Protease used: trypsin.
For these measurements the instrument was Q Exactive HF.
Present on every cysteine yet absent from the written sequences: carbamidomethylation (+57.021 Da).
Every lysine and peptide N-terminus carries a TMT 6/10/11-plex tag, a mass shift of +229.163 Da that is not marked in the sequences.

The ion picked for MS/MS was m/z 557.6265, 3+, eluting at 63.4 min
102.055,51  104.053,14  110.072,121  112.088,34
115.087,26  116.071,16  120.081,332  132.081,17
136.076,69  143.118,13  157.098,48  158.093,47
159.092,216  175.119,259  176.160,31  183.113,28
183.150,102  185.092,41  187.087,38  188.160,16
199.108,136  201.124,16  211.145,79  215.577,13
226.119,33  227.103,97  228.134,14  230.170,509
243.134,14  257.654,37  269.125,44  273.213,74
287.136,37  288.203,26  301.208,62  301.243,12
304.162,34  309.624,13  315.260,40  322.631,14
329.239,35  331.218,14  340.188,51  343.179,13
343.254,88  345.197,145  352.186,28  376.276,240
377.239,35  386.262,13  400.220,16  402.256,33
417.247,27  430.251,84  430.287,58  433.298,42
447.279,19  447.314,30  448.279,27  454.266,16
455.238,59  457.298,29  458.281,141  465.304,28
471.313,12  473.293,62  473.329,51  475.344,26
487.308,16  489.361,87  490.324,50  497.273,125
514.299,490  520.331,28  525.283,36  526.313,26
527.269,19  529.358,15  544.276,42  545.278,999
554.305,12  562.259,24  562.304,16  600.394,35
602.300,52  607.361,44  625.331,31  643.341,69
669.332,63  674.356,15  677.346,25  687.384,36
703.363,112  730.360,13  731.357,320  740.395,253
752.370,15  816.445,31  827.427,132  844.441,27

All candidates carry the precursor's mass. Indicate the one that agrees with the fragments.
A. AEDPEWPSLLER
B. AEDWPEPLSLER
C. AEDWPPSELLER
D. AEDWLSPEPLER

D.

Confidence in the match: 99%
Assigned peaks: 545.278 [b3], 230.170 [cleaved tag], 514.299 [y4], 731.357 [b4], 175.119 [y1], 740.395 [y6], 159.092 [imm. W], 199.108 [internal-PE-CO], 827.427 [y7], 497.273 [y4-NH3], 703.363 [a4], 183.150 [internal-PL-CO], 227.103 [internal-PE], 430.251 [b2], 211.145 [internal-PL], 273.213 [a1], 643.341 [y5], 301.208 [b1], 102.055 [imm. E], 340.188 [internal-EPL], 157.098 [internal-SP-CO], 158.093 [y1-NH3], 185.092 [internal-SP], 287.136 [y2-NH3], 257.654 [y4++], 112.088 [imm. R-NH3], 304.162 [y2], 402.256 [a2], 816.445 [a5], 625.331 [y5-H2O], 183.113 [internal-LS-H2O], 417.247 [y3], 844.441 [b5], 527.269 [b3-H2O], 400.220 [y3-NH3], 201.124 [internal-LS], 243.134 [internal-LE]